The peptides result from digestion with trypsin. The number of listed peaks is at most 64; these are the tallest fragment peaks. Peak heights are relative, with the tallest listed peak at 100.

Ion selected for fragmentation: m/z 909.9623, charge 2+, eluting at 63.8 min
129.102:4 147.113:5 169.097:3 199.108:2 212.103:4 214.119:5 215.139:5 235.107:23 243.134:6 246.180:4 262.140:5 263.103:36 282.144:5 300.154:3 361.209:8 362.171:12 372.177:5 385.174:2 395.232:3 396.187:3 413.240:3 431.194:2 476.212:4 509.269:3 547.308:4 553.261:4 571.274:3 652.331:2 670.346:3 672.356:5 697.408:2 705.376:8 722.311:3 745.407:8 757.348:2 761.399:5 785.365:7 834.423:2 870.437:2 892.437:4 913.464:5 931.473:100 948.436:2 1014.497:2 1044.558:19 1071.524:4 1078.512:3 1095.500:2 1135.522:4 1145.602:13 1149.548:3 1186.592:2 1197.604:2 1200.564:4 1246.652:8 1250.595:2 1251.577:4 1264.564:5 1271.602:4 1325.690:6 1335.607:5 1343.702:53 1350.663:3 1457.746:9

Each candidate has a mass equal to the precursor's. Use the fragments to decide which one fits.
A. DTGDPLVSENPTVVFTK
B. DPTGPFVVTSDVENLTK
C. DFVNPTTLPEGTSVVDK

The answer is C.

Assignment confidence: 99%
Ions assigned: y1-H2O (129.10), y1 (147.11), int. PT (199.11), int. NP (212.10), int. VN (214.12), int. TL (215.14), a2 (235.11), y2 (262.14), b2 (263.10), int. PTT-H2O (282.14), int. PTT (300.15), y3 (361.21), b3 (362.17), int. PEGT (385.17), int. PTTL (413.24), b4 (476.21), y5 (547.31), int. PEGTSV (571.27), y13²⁺ (672.36), y7 (705.38), b7-H2O (757.35), y8 (834.42), b8-H2O (870.44), y9-H2O (913.46), y9 (931.47), y10 (1044.56), y11 (1145.60), y12 (1246.65), y13-H2O (1325.69), y13 (1343.70), y14 (1457.75)